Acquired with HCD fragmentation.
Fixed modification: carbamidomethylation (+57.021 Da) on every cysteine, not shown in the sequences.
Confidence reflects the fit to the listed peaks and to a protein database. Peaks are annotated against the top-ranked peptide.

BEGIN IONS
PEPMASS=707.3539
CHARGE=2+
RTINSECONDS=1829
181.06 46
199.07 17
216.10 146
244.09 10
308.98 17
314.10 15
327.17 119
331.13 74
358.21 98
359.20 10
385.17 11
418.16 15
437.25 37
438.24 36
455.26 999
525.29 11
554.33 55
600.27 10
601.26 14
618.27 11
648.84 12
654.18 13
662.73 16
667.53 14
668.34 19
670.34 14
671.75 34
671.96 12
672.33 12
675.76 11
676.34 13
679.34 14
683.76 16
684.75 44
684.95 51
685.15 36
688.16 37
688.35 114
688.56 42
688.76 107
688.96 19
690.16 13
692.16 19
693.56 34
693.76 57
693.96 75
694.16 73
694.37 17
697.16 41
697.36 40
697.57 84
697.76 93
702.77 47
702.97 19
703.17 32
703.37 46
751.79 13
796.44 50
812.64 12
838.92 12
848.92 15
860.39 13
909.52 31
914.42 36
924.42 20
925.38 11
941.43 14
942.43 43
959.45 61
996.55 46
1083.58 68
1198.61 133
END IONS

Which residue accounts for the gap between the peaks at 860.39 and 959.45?
Spacing 99.06 -> valine (V), residue mass 99.07.

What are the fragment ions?
358.21 -> y(3) +PNK, 455.26 -> y(4) +P, 554.33 -> y(5) +V, 796.44 -> y(7) +NQ, 909.52 -> y(8) +L, 996.55 -> y(9) +S, 1083.58 -> y(10) +S, 1198.61 -> y(11) +D, 216.10 -> b(2) +SQ, 331.13 -> b(3) +D, 418.16 -> b(4) +S, 618.27 -> b(6) +SL, 860.39 -> b(8) +NQ, 959.45 -> b(9) +V, 437.25 -> y(4)-H2O, 438.24 -> y(4)-NH3, 199.07 -> b(2)-NH3, 314.10 -> b(3)-NH3, 941.43 -> b(9)-H2O, 942.43 -> b(9)-NH3, 244.09 -> QD internal

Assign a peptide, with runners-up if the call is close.
1. SQDSSLNQVPPNK	confident, 99%

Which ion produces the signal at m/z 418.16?
The annotation at m/z 418.16 is b(4), which stands for the first 4 residues (SQDS), charge 1+.